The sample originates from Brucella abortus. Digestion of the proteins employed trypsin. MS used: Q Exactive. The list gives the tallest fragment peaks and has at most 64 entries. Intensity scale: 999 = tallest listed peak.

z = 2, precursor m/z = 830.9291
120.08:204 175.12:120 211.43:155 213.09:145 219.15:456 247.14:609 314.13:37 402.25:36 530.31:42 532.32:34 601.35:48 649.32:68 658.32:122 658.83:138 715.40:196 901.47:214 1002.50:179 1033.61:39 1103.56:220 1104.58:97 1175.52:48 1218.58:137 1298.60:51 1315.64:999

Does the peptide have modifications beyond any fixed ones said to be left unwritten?
No, none.

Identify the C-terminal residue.
The residue is arginine (R).

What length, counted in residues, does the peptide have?
14 residues long.

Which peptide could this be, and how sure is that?
VFVPDTTWNAQVQR (very high)

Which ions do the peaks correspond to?
y1 at 175.12, y3 at 402.25, y4 at 530.31, y5 at 601.35, y6 at 715.40, y7 at 901.47, y8 at 1002.50, y9 at 1103.56, y10 at 1218.58, y11 at 1315.64, y11++ at 658.32, b2 at 247.14, y11-NH3 at 1298.60, y11-H2O++ at 649.32, a2 at 219.15, internal PD at 213.09, internal PDT at 314.13, imm(F) at 120.08, y11++ isotope at 658.83

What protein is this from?
DUF1254 domain-containing protein (BruAb1_0602, Q57EF4), residues 154 to 167.

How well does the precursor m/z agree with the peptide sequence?
The m/z should be 830.9257 in theory, so the error is +4.1 ppm.